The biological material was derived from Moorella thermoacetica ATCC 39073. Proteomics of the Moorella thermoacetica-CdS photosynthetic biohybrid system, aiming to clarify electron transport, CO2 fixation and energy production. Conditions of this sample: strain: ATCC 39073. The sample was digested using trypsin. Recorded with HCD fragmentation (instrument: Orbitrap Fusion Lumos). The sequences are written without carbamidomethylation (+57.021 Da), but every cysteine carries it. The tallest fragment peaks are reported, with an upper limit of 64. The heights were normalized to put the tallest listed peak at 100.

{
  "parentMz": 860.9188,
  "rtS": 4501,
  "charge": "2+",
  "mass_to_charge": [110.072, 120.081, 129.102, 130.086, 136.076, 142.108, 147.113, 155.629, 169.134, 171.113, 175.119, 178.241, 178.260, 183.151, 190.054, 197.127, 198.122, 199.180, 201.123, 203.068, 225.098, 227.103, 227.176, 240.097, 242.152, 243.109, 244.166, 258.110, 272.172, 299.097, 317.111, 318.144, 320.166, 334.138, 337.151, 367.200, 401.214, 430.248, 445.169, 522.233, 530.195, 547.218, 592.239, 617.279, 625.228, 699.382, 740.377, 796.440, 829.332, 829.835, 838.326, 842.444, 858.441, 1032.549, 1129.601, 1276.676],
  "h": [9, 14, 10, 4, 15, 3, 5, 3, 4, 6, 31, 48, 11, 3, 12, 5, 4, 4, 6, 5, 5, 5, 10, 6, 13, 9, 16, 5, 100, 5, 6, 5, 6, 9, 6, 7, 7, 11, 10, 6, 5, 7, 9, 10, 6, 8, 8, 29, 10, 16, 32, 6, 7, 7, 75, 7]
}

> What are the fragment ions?
y1 175.119; y2 272.172; y6 699.382; y9 1032.549; y10 1129.601; y11 1276.676; b2 203.068; b3 317.111; b4 445.169; b5 592.239; b3-H2O 299.097; internal-II-CO 199.180; internal-II 227.176; internal-NQ 243.109; internal-PGY 318.144; F immonium 120.081; Y immonium 136.076

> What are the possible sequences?
SDNQFPGYIIAQDPR (near certain)